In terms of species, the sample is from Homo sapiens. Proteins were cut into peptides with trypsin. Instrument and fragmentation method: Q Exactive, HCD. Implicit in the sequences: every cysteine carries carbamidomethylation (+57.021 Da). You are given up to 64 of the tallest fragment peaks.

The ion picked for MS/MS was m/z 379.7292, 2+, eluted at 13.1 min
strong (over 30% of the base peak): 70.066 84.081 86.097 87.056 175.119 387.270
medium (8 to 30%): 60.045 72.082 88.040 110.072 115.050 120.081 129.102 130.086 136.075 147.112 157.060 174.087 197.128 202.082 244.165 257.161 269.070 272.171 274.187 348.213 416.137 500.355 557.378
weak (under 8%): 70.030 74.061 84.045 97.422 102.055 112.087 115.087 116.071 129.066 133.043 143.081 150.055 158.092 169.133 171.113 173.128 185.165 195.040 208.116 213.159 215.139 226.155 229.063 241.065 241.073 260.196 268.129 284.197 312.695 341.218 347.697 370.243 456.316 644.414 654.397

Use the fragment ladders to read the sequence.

The 2+ precursor at m/z 379.7292 corresponds to a neutral mass of 757.444 Da.

For the y series, read from the C-terminus and start from water plus a proton (19.018):
y1 175.119: +156.101 = R
y2 274.187: +99.068 = V
y3 387.270: +113.083 = L/I
y4 500.355: +113.085 = L/I
y5 557.378: +57.023 = G
y6 644.414: +87.036 = S
Remaining mass between the last y ion and MH+: 114.04 = N

The peptide comes out as NSGLLVR, calculated mass 757.445 Da. Telling L from I takes more than these masses.

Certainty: 99%
Identified fragments: 60.045 immonium S, 72.082 immonium V, 86.097 immonium L/I, 87.056 a_1, 112.087 immonium R-NH3, 158.092 y_1-NH3, 174.087 a_2, 175.119 y_1, 202.082 b_2, 257.161 y_2-NH3, 274.187 y_2, 284.197 internal GLL, 370.243 y_3-NH3, 387.270 y_3, 500.355 y_4, 557.378 y_5, 644.414 y_6